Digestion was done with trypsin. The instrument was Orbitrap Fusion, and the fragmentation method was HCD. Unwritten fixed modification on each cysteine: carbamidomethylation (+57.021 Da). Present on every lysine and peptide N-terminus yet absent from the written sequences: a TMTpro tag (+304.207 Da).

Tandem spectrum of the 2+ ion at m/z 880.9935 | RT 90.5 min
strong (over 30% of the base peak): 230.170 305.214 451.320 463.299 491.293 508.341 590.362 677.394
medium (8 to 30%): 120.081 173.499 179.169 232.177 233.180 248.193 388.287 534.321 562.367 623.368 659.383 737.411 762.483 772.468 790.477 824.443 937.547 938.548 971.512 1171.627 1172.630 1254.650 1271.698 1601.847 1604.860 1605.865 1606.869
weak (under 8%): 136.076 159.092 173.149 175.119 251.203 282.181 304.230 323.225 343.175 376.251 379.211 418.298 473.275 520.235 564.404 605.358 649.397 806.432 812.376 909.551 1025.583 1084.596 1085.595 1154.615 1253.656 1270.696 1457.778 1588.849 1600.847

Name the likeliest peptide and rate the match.
WVSIFSNDGK, 99%

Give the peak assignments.
ion	m/z
imm F	120.08
imm W	159.09
intact tag	305.21
y1	451.32
a1	463.30
b1	491.29
y2	508.34
a2	562.37
b2	590.36
y3-H2O	605.36
y3	623.37
a3	649.40
b3-H2O	659.38
b3	677.39
y4	737.41
a4	762.48
b4-H2O	772.47
b4	790.48
y5-H2O	806.43
y5	824.44
a5	909.55
b5	937.55
b5 isotope	938.55
y6	971.51
y7	1084.60
y8	1171.63
b8	1253.66
y9	1270.70

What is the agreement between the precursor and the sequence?
The calculated m/z comes out at 880.9950, for an error of -1.7 ppm.